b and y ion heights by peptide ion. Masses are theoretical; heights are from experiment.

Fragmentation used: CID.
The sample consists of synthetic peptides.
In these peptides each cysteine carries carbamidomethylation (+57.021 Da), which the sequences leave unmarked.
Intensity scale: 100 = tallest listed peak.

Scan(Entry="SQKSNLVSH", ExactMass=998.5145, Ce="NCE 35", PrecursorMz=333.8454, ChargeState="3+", mz=[392.719, 342.177, 243.109, 156.077, 216.098, 216.116, 456.749, 455.261, 545.268, 228.134, 273.138, 171.592, 431.225, 285.156, 379.214, 658.352, 422.730, 344.193, 328.672, 656.336, 569.304, 122.058], rel_int=[100, 78, 35, 33, 22, 22, 15, 14, 13, 12, 6, 6, 6, 5, 5, 5, 5, 3, 3, 2, 1, 1], ann=["y7 2+", "y3", "y2", "y1", "b2", "b4 2+", "y8 2+", "y4", "b5", "y4 2+", "b5 2+", "y3 2+", "b4", "y5 2+", "b7 2+", "b6", "b8 2+", "b3", "y6 2+", "y6", "y5", "y2 2+"])

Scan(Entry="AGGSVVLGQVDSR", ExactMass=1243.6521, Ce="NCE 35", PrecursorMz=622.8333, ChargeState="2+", mz=[661.326, 774.410, 873.479, 584.340, 983.516, 471.256, 604.305, 262.151, 476.246, 868.489, 377.178, 372.188, 769.420, 972.547, 641.362, 1070.548, 558.804, 530.293, 273.119, 587.315, 486.777, 1059.579, 437.243, 175.119, 186.087, 1173.622], rel_int=[100, 59, 45, 42, 19, 16, 16, 12, 12, 10, 10, 9, 8, 6, 5, 3, 2, 2, 2, 2, 1, 1, 1, 1, 1, 1], ann=["y6", "y7", "y8", "b7", "b11", "b6", "y5", "y2", "y4", "b10", "y3", "b5", "b9", "y9", "b8", "b12", "y11 2+", "y10 2+", "b4", "y12 2+", "y9 2+", "y10", "y8 2+", "y1", "b3", "y12"])

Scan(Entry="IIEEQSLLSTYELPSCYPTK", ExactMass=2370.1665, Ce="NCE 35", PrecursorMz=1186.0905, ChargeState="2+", mz=[852.392, 1445.662, 965.476, 1519.789, 1094.519, 1257.582, 1358.630, 926.519, 1558.746, 1406.705, 813.435, 1758.862, 508.277, 1013.551, 345.213, 1277.662, 1129.548, 700.351, 1671.830, 1114.599, 755.339, 1073.006, 943.964, 1008.485, 668.307, 1863.904, 613.319, 629.295, 723.334, 836.419, 485.261, 1703.874, 1886.920, 879.935, 1616.842, 356.218], rel_int=[100, 38, 27, 24, 23, 21, 15, 14, 14, 12, 9, 4, 4, 3, 3, 3, 3, 3, 3, 2, 2, 2, 2, 2, 2, 1, 1, 1, 1, 1, 1, 1, 1, 1, 1, 1], ann=["y7", "y12", "y8", "b13", "y9", "y10", "y11", "b8", "y13", "b12", "b7", "y15", "y4", "b9", "y3", "b11", "y19 2+", "b6", "y14", "b10", "y6", "y18 2+", "y16 2+", "y17 2+", "y5", "b16", "b5", "y10 2+", "y12 2+", "y14 2+", "b4", "b15", "y16", "y15 2+", "b14", "b3"])

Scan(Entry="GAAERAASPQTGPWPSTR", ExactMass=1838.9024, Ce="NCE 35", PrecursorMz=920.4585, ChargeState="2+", mz=[756.389, 1126.564, 1380.666, 856.429, 1355.670, 1213.596, 714.353, 460.251, 1284.633, 800.405, 485.247, 743.383, 1040.512, 1097.533, 901.453, 939.464, 627.321, 1665.798, 891.948, 1029.511, 556.284, 782.879, 820.911, 811.406, 646.331, 329.146, 739.363, 597.797, 1564.750, 1194.586, 607.302, 515.259, 563.786, 833.403, 549.270, 276.167, 363.199, 470.236, 678.339, 1640.814, 1477.718, 520.760, 406.206], rel_int=[100, 74, 45, 42, 38, 35, 28, 28, 27, 26, 16, 16, 16, 15, 14, 12, 11, 11, 5, 4, 4, 4, 4, 4, 3, 3, 3, 3, 2, 2, 2, 2, 2, 2, 1, 1, 1, 1, 1, 1, 1, 1, 1], ann=["y14 2+", "y10", "b14", "y16 2+", "y13", "y11", "b8", "y4", "y12", "y7", "b5", "y6", "b11", "b12", "y8", "b10", "b7", "b17", "y17 2+", "y9", "b6", "b16 2+", "y15 2+", "b9", "y5", "b4", "b15 2+", "b13 2+", "b16", "b13", "y11 2+", "y9 2+", "y10 2+", "b17 2+", "b12 2+", "y2", "y3", "b10 2+", "y13 2+", "y15", "b15", "b11 2+", "b9 2+"])

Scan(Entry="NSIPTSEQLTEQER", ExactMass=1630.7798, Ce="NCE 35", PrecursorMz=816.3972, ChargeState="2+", mz=[659.318, 1317.628, 715.860, 315.166, 662.310, 903.453, 561.263, 775.394, 1119.528, 432.220, 1032.496, 970.484, 1071.532, 1200.574, 1220.575, 1457.675, 729.341, 1328.633, 857.400, 304.162, 759.376, 1430.712, 600.299, 513.267, 560.267, 412.219, 610.791, 516.751], rel_int=[100, 92, 19, 16, 9, 6, 6, 5, 4, 4, 4, 3, 2, 2, 2, 2, 2, 1, 1, 1, 1, 1, 1, 1, 1, 1, 1, 1], ann=["y11 2+", "y11", "y12 2+", "b3", "y5", "y7", "y4", "y6", "y9", "y3", "y8", "b9", "b10", "b11", "y10", "b13", "b7", "b12", "b8", "y2", "y13 2+", "y12", "b6", "b5", "y9 2+", "b4", "y10 2+", "y8 2+"])

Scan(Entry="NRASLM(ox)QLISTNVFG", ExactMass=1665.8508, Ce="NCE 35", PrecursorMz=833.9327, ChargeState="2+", mz=[722.882, 1043.567, 796.417, 673.348, 930.483, 624.299, 1130.599, 1231.646, 737.383, 689.340, 1125.561, 817.398, 542.305, 1345.689, 978.525, 1444.758, 776.911, 616.327, 522.287, 537.267, 850.467, 436.219, 429.220, 565.803, 342.188, 1238.645, 1396.714, 465.745, 322.176, 271.151, 1325.677, 409.203], rel_int=[100, 51, 31, 11, 11, 10, 7, 7, 6, 3, 3, 3, 3, 3, 2, 2, 2, 2, 1, 1, 1, 1, 1, 1, 1, 1, 1, 1, 1, 1, 1, 1], ann=["b13 2+", "b9", "b14 2+", "b12 2+", "b8", "y6", "b10", "b11", "y7", "b6", "y10", "b7", "b5", "b12", "y9", "b13", "y14 2+", "b11 2+", "b9 2+", "y5", "y8", "y4", "b4", "b10 2+", "b3", "y11", "y13", "b8 2+", "y3", "b2", "y12", "b7 2+"])

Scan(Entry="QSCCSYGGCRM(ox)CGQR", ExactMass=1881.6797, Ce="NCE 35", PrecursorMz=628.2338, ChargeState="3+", mz=[549.224, 674.271, 754.286, 834.302, 520.713, 376.129, 762.251, 877.818, 492.202, 412.187, 536.159, 360.199, 790.762, 667.265, 608.718, 216.098, 823.366, 303.178, 854.791, 843.276, 682.236, 1060.328, 786.255, 1040.418, 900.297, 334.136, 983.397, 630.755, 1216.429, 1347.535, 175.119], rel_int=[100, 94, 75, 38, 24, 9, 9, 9, 6, 6, 4, 4, 3, 2, 2, 1, 1, 1, 1, 1, 1, 1, 1, 1, 1, 1, 1, 1, 1, 1, 1], ann=["y9 2+", "y11 2+", "y12 2+", "y13 2+", "y8 2+", "b3", "b12 2+", "y14 2+", "y7 2+", "y6 2+", "b4", "y3", "b13 2+", "y5", "b10 2+", "b2", "y6", "y2", "b14 2+", "b7", "b11 2+", "b9", "b6", "y8", "b8", "y5 2+", "y7", "y10 2+", "b10", "y11", "y1"])

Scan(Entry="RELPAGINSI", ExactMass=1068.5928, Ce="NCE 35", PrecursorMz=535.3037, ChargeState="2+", mz=[469.756, 737.430, 399.235, 671.372, 333.177, 851.473, 567.325, 503.282, 219.134, 938.505, 624.346, 369.219, 426.240, 446.261, 784.456, 286.151, 496.288, 574.320, 284.166], rel_int=[100, 85, 47, 40, 40, 22, 12, 11, 10, 7, 7, 4, 3, 2, 2, 2, 2, 1, 1], ann=["b9 2+", "b7", "b3", "y7", "y3", "b8", "b5", "y5", "y2", "b9", "b6", "b7 2+", "b8 2+", "y4", "y8", "b2", "b4", "y6", "b5 2+"])